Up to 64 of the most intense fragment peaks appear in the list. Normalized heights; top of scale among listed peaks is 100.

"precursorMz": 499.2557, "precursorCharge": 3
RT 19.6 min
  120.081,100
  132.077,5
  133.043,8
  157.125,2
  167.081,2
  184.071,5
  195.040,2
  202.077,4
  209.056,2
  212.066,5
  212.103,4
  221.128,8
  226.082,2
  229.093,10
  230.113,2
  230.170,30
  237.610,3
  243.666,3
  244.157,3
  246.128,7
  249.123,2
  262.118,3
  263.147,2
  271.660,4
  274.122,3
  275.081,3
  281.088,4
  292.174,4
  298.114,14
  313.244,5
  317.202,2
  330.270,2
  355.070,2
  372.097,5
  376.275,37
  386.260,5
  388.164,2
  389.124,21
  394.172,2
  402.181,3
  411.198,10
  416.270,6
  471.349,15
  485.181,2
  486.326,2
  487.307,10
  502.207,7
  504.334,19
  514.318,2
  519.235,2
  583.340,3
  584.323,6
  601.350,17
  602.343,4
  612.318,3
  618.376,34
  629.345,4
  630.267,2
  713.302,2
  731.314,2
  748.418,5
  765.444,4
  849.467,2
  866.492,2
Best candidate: NNC[Carbamidomethyl]IQTFNQK[TMT6plex] 0.99
Modified residues: carbamidomethylation on C3 and a TMT 6/10/11-plex tag on K10
Calculated monoisotopic mass: 1494.7452 Da
Mass error: +0.0 ppm
Matched intensity: 74%
Backbone bonds with an ion: 8 of 9
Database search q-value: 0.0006
From protein: Uncharacterized protein (EU348_03080, A0A411DII8)
Residues: 47-56
Stretches of unproven order: none
Matched peaks: 120.081 [imm(F)]; 133.043 [imm(C(cam))]; 212.066 [b2-NH3]; 212.103 [internal-QT-H2O]; 221.128 [internal-TF-CO]; 229.093 [b2]; 230.113 [internal-QT]; 230.170 [tag ion]; 244.157 [y2-NH3++]; 246.128 [internal-C[Carbamidomethyl]I-CO]; 249.123 [internal-TF]; 262.118 [internal-FN]; 274.122 [internal-C[Carbamidomethyl]I]; 275.081 [internal-NC[Carbamidomethyl]]; 372.097 [b3-NH3]; 376.275 [y1]; 388.164 [internal-NC[Carbamidomethyl]I]; 389.124 [b3]; 402.181 [internal-C[Carbamidomethyl]IQ]; 485.181 [b4-NH3]; 486.326 [y2-H2O]; 487.307 [y2-NH3]; 502.207 [b4]; 504.334 [y2]; 601.350 [y3-NH3]; 618.376 [y3]; 630.267 [b5]; 713.302 [b6-H2O]; 731.314 [b6]; 748.418 [y4-NH3]; 765.444 [y4]; 849.467 [y5-NH3]; 866.492 [y5]

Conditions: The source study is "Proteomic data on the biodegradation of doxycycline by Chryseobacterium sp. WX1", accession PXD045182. Organism: Chryseobacterium sp. P567. Cells lysed in 8 M urea/1% SDS with sonication, BCA quantified, reduced, alkylated, digested; peptides TMT-labelled, pooled, fractionated by high-pH C18 UPLC; fractions analysed on Orbitrap Exploris 480. Sample conditions: strain: WX1; material: cells; time: 24 h; medium: doxycycline degradation medium. Enzymatic digestion was performed using trypsin. Setup: Orbitrap Exploris 480, HCD.